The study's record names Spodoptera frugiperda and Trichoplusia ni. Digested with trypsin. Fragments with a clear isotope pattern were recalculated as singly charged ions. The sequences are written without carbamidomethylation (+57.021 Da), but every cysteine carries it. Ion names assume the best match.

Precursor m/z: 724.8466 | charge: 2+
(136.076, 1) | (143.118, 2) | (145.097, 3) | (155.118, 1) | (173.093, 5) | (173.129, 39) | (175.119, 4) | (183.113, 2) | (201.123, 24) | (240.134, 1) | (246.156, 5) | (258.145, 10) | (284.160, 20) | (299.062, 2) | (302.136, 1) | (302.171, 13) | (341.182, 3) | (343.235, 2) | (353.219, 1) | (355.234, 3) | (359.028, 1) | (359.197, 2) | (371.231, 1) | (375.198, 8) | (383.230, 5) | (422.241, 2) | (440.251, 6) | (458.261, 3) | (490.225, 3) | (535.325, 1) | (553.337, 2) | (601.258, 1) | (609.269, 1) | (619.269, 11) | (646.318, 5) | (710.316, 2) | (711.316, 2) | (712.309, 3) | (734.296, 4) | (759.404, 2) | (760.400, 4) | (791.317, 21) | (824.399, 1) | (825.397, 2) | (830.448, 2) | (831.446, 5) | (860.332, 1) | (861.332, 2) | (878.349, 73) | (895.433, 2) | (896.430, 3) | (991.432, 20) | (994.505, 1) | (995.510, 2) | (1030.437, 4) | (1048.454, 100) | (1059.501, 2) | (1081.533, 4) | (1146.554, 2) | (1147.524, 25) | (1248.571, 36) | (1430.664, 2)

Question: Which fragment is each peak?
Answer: y_1+ (175.119), y_2+ (246.156), y_3+ (375.198), y_4+ (490.225), y_5+ (619.269), y_6+ (734.296), y_7+ (791.317), y_8+ (878.349), y_9+ (991.432), y_10+ (1048.454), y_11+ (1147.524), y_12+ (1248.571), b_2+ (201.123), b_3+ (302.171), b_5+ (458.261), y_5-H2O+ (601.258), y_8-H2O+ (860.332), y_10-H2O+ (1030.437), b_2-H2O+ (183.113), b_3-H2O+ (284.160), b_4-H2O+ (383.230), b_5-H2O+ (440.251), b_6-H2O+ (553.337), a_2+ (173.129), internal TVG-H2O (240.134), internal TVG (258.145), internal TVGI (371.231)

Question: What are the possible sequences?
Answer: TVTVGISGDEDEAR
Conf.: 0.99

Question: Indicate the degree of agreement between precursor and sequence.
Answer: By calculation the m/z is 724.8468, which means an error of -0.3 ppm.